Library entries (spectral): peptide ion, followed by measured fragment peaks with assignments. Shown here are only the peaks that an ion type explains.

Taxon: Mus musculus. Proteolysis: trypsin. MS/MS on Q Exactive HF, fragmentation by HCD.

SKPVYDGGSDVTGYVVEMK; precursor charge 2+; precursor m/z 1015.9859
- 129.10 (100) [y1-H2O]
- 169.13 (84) [int PV-CO]
- 908.42 (82) [y17^2]
- 197.13 (70) [int PV]
- 1619.72 (58) [y15]
- 1341.63 (51) [y13]
- 278.15 (50) [y2]
- 1456.66 (46) [y14]
- 475.22 (39) [int PVYD]
- 506.26 (38) [y4]
- 216.13 (32) [b2]
- 926.46 (31) [y8]
- 360.19 (30) [int PVY]
- 407.19 (30) [y3]
- 136.08 (27) [immonium Y]
- 389.18 (25) [y3-H2O]
- 147.11 (24) [y1]
- 825.41 (24) [y7]
- 605.33 (24) [y5]
- 1815.84 (22) [y17]
- 1025.53 (21) [y9]
- 1284.61 (14) [y12]
- 1227.59 (13) [y11]
- 690.34 (12) [b6]
- 395.23 (12) [b4-NH3]
- 1140.56 (12) [y10]
- 1426.64 (12) [b14]
- 1525.71 (11) [b15]
- 1718.79 (10) [y16]
Match probability: 0.99

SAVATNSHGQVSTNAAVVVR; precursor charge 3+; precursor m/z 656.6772
- 131.08 (100) [a2]
- 159.08 (93) [b2]
- 258.14 (82) [b3]
- 855.94 (78) [y17^2]
- 916.52 (60) [y9]
- 543.36 (49) [y5]
- 1200.67 (49) [y12]
- 242.15 (41) [int AVA]
- 820.43 (40) [y16^2]
- 175.12 (38) [y1]
- 728.44 (35) [y7]
- 905.48 (31) [y18^2]
- 847.44 (30) [y17-NH3^2]
- 614.40 (29) [y6]
- 472.32 (28) [y4]
- 1015.59 (27) [y10]
- 373.25 (27) [y3]
- 829.49 (24) [y8]
- 257.16 (23) [y2-NH3]
Match probability: 0.99